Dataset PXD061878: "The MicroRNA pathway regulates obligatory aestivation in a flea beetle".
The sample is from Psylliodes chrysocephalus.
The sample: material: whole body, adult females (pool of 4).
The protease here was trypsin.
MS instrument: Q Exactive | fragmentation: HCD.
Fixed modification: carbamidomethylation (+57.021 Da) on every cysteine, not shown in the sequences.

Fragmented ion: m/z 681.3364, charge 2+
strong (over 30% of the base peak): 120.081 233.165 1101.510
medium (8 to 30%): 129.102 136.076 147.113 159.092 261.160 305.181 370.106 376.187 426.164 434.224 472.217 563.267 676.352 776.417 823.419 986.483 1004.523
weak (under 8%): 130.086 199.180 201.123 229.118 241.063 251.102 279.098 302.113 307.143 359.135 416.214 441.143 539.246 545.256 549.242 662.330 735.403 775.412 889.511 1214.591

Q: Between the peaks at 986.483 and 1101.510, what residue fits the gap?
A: The two peaks differ by 115.027; this matches aspartate (D), residue mass 115.027.

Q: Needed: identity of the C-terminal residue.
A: Lysine, written K.

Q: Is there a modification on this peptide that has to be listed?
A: No reportable modification.

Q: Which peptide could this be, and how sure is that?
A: FLDYFIEEGTK
Reliability: 99%

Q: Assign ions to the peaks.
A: 120.081 -> F immonium, 129.102 -> y1-H2O, 130.086 -> y1-NH3, 136.076 -> Y immonium, 147.113 -> y1, 201.123 -> internal LD-CO, 229.118 -> internal LD, 233.165 -> a2, 251.102 -> internal DY-CO, 261.160 -> b2, 279.098 -> internal DY, 305.181 -> y3, 376.187 -> b3, 416.214 -> y4-H2O, 426.164 -> internal DYF, 434.224 -> y4, 539.246 -> b4, 545.256 -> y5-H2O, 563.267 -> y5, 676.352 -> y6, 823.419 -> y7, 986.483 -> y8, 1101.510 -> y9, 1214.591 -> y10

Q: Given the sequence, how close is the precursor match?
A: Since the calculated m/z is 681.3348, the error works out to +2.3 ppm.